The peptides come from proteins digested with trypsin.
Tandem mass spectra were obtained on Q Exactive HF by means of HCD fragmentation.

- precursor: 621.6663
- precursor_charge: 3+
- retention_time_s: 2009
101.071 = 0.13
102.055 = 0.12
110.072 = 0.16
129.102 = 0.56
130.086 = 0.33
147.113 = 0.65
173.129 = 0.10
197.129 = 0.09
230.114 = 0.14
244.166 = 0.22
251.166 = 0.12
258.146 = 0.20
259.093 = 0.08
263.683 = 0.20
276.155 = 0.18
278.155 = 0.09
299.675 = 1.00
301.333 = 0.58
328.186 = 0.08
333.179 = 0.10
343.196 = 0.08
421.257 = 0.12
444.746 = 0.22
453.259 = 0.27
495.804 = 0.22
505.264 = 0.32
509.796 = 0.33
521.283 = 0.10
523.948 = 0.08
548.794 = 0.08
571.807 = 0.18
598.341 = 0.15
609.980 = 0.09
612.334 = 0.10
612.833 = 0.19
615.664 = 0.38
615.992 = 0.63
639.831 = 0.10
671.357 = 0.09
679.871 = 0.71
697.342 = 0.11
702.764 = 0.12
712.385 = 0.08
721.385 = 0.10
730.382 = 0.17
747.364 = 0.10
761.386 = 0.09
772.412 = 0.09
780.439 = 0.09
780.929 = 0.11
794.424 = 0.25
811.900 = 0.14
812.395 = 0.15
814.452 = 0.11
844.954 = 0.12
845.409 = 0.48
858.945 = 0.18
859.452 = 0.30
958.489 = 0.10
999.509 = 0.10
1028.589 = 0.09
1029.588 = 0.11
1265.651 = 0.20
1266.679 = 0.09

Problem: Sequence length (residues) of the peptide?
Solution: Residue count: 16.

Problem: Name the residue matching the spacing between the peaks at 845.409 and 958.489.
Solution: Observed difference: 113.080. Matching residue: leucine or isoleucine (L/I). Residue mass: 113.084.

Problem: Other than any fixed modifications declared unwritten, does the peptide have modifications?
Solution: Yep: deamidation on N5.

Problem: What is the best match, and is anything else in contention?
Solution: LGRRN(deam)GLHLPQDTQEK, confident

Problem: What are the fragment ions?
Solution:
- 147.11: y1 +K
- 276.16: y2 +E
- 505.26: y4 +TQ
- 845.41: y7 +PQD
- 958.49: y8 +L
- 1265.65: y11 +GLH
- 598.34: b5
- 299.68: b5++
- 328.19: b6++ +G
- 453.26: b8++ +LH
- 509.80: b9++ +L
- 679.87: b12++ +PQD
- 794.42: b14++ +TQ
- 858.95: b15++ +E
- 129.10: y1-H2O
- 130.09: y1-NH3
- 258.15: y2-H2O
- 444.75: b8-NH3++
- 671.36: b12-NH3++
- 721.39: b13-H2O++
- 615.66: parent-H2O+++
- 615.99: parent-NH3+++
- 230.11: TQ internal
- 421.26: GLHL internal
- 101.07: imm Q
- 102.06: imm E
- 110.07: imm H
- 859.45: b15++ M+1

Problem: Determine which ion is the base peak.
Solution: The ion observed at m/z 299.675 is b5++. It represents the first 5 residues (LGRRN), charge 2+.

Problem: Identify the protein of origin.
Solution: Thimet oligopeptidase (Thop1, Q8C1A5), residues 148 to 163.

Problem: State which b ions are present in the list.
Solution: b5, b6, b8, b9, b12, b14 and b15.

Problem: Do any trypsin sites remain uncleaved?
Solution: It contains 2, located after R3 and R4.